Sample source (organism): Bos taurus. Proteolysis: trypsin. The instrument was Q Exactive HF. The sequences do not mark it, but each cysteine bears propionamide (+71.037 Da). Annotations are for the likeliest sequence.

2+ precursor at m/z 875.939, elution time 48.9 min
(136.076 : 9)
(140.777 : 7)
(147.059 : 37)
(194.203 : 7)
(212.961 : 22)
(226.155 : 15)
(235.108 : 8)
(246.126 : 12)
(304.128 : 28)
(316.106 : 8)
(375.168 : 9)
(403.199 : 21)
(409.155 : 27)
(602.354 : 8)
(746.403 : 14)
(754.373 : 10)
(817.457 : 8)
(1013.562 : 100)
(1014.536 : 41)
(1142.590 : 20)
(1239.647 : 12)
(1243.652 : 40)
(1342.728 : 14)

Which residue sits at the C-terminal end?
K = lysine.

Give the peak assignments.
ion	m/z
Imm-Y	136.076
b2	235.108
internal-CVT	375.168
b3	409.155
y6	602.354
y8	746.403
y9	817.457
y11	1013.562
y12	1142.590
y13	1243.652
y14	1342.728

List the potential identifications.
AYCVTEPVAGSDVAGIK (99%)

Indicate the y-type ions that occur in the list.
y6, y8, y9, y11, y12, y13 and y14.

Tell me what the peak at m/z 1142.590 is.
m/z 1142.590 is y12: the last 12 residues (EPVAGSDVAGIK), charge 1+.